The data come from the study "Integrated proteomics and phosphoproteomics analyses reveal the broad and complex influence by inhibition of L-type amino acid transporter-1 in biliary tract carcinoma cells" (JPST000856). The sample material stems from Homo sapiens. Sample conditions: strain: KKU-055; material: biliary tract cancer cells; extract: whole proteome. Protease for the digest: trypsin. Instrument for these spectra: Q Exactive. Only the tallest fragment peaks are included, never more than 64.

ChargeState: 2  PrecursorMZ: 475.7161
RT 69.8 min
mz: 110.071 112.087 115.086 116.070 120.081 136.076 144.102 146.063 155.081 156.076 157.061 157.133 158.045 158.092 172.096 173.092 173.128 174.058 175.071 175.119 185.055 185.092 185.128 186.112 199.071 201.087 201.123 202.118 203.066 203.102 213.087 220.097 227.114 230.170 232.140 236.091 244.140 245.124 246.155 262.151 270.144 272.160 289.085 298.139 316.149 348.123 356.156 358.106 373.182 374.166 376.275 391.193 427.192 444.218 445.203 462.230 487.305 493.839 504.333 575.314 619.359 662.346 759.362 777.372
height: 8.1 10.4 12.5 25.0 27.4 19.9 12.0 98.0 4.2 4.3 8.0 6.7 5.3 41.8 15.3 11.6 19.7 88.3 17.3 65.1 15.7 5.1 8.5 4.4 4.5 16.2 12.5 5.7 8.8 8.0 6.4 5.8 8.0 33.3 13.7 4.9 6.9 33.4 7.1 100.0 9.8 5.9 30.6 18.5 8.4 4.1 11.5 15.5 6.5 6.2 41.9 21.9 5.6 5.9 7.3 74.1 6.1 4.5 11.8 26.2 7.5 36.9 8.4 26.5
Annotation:
y1 +R 175.119
y2 +S 262.151
y3 +E 391.193
y4 +A 462.230
y5 +L 575.314
y6 +S 662.346
y7 +D 777.372
b1 +(+42.01)-M 174.058
b2 +D 289.085
y1-NH3 158.092
y2-H2O 244.140
y2-NH3 245.124
y3-H2O 373.182
y3-NH3 374.166
y4-H2O 444.218
y4-NH3 445.203
y7-H2O 759.362
b3-H2O 358.106
a1 146.063
a3 348.123
int(LA-CO) 157.133
int(AE-CO) 173.092
int(SL-CO) 173.128
int(DS-CO) 175.071
int(DS-H2O) 185.055
int(LA) 185.128
int(AE) 201.087
int(SL) 201.123
int(DS) 203.066
int(SLA) 272.160
int(DSL-H2O) 298.139
int(DSL) 316.149
immonium R-NH3 112.087
Plausible peptides: {"(+42.01)-MDSLAESR": "firm"}
Error: +0.2 ppm
Share of listed intensity explained: 71%
Backbone bonds with an ion: 7 of 7
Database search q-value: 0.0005
Protein: E3 ubiquitin-protein ligase RAD18 (RAD18, Q9NS91)
Protein positions: 1-8
Species: Homo sapiens